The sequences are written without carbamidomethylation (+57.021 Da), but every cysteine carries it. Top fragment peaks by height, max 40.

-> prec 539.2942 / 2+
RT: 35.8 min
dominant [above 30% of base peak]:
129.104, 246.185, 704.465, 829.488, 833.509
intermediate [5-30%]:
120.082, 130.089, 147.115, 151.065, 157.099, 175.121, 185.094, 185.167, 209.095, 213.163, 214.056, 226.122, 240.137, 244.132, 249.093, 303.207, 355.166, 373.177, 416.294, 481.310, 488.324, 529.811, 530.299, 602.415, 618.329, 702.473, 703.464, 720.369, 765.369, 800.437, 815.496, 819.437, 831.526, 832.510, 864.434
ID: TM[Oxidation]GADAVIGVK, 99%
PTMs: oxidation on M2 | Molecular formula: C45H80N12O16S | Mass error: +18.8 ppm | Bond coverage: 5 of 10 | Precursor neutral mass: 1076.574 Da | Residues the ladder does not order: T1-M2, G3-V7
Assignments: y1 = 147.115, y2 = 246.185, y3 = 303.207, y4 = 416.294, y9 = 829.488, b2 = 249.093, y1-H2O = 129.104, y1-NH3 = 130.089, b2-CH4SO = 185.094

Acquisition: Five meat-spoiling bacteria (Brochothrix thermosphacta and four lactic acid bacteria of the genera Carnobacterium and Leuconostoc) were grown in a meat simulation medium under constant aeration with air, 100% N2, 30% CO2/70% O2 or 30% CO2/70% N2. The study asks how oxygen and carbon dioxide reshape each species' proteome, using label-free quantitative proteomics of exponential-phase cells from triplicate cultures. Conditions of this sample: material: bacterial cells; medium: meat simulation medium; time: exponential growth phase. For digestion, trypsin was used. The spectra come from Q Exactive HF-X, and fragmentation was by HCD.